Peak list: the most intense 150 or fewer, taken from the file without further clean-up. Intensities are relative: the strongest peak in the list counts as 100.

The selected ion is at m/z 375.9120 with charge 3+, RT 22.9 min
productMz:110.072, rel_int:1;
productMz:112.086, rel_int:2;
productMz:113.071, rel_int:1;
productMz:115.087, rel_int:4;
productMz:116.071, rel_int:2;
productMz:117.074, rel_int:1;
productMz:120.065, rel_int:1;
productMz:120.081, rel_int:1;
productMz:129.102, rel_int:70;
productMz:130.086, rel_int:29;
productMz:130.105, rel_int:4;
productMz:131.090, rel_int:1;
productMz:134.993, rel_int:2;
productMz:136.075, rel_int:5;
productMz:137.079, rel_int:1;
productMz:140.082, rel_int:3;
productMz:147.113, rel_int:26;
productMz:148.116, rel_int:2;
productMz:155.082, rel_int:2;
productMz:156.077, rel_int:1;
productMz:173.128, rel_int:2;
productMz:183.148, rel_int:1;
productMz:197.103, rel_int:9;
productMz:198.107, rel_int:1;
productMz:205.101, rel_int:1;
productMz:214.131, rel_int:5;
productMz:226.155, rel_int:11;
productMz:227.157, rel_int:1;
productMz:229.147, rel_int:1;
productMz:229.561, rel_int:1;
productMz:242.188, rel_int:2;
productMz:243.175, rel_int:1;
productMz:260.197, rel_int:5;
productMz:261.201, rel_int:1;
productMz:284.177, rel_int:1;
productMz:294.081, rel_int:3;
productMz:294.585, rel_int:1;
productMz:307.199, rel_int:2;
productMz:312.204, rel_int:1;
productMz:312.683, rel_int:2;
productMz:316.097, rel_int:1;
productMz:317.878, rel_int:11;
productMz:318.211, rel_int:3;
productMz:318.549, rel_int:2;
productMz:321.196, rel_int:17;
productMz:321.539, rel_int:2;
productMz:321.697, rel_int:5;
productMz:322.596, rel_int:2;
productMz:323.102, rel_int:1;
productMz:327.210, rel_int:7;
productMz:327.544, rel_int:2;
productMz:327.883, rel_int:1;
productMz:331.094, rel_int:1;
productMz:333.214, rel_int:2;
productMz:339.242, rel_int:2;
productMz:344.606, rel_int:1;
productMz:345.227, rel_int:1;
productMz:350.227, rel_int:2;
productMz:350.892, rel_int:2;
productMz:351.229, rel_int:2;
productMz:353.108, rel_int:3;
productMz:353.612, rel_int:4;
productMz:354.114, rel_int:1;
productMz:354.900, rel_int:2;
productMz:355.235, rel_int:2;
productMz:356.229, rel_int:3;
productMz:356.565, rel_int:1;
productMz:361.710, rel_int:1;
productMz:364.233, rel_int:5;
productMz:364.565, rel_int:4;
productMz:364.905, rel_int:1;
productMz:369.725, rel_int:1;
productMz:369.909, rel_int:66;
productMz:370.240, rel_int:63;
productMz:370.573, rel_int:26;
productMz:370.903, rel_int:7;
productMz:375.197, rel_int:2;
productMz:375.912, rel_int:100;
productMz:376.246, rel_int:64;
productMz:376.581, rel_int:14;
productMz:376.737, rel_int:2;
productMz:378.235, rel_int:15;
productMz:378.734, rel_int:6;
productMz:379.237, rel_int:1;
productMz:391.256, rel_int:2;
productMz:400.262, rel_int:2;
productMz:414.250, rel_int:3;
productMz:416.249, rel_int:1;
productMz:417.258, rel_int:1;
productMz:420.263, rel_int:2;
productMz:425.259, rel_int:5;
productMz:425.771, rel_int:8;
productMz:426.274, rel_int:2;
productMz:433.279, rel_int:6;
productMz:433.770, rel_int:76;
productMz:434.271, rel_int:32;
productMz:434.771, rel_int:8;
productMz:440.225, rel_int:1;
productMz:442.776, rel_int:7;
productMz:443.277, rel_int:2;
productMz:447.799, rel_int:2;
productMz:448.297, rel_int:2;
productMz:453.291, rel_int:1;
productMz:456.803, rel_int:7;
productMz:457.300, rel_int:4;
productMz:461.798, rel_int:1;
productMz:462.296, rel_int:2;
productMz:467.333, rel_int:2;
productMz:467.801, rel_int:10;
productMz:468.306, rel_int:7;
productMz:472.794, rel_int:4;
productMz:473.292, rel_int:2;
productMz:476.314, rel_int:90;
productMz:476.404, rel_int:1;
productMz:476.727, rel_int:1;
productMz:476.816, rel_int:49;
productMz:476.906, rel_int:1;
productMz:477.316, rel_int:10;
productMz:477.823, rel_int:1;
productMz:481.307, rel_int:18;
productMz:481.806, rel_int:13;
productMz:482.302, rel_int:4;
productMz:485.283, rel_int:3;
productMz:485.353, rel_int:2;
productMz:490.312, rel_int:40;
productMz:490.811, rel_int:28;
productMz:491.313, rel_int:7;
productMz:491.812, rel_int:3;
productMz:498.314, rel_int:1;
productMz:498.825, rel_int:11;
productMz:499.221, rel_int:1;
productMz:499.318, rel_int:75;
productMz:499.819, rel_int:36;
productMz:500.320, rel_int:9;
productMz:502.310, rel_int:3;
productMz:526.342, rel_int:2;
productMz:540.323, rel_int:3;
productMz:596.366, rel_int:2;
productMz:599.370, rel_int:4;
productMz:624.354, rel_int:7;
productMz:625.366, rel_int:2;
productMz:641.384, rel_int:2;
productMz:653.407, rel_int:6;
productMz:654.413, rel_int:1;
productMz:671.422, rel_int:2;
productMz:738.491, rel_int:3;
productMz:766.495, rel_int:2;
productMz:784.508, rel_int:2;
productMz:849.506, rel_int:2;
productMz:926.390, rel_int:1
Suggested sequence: GRLSARPKLK
Assignment confidence: 99%
PTMs: none; Chemical formula: C49H92N18O12; Calculated mass: 1124.7142 Da; Explained intensity: 61%; Cleavages seen: 8 of 9; Neutral mass: 1124.714 Da
Interpreted peaks: 112.086 imm(R-NH3), 129.102 y1-H2O, 130.086 y1-NH3, 130.105 y1-H2O M+1, 131.090 y1-NH3 M+1, 147.113 y1, 148.116 y1 M+1, 197.103 b2-NH3, 198.107 b2-NH3 M+1, 214.131 b2, 226.155 internal PK, 227.157 internal PK M+1, 242.188 y2-H2O, 243.175 y4(2+), 260.197 y2, 261.201 y2 M+1, 312.683 b6-NH3(2+), 321.196 b6(2+), 321.697 b6(2+) M+1, 327.210 b3, 339.242 internal PKL, 369.725 b7(2+), 369.909 prec-H2O(3+), 370.240 prec-H2O(3+) M+1, 370.573 prec-H2O(3+) M+2, 375.912 prec(3+), 376.246 prec(3+) M+1, 376.581 prec(3+) M+2, 391.256 y7-H2O(2+), 400.262 y7(2+), 414.250 b4, 425.259 b8-NH3(2+), 433.770 b8(2+), 434.271 b8(2+) M+1, 434.771 b8(2+) M+2, 447.799 y8-H2O(2+), 453.291 internal ARPK, 456.803 y8(2+), 457.300 y8(2+) M+1, 467.333 y4-H2O, 481.307 b9-H2O(2+), 481.806 b9-H2O(2+) M+1, 485.283 b5, 490.312 b9(2+), 490.811 b9(2+) M+1, 491.313 b9(2+) M+2, 491.812 b9(2+) M+3, 526.342 y9-NH3(2+), 624.354 b6-NH3, 641.384 b6, 849.506 b8-NH3

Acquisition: Species listed for the study: Escherichia coli and Homo sapiens. Which protease was used? None; the peptides were measured undigested. Mass spectrometer: Orbitrap Exploris 480. Fragmentation method: HCD.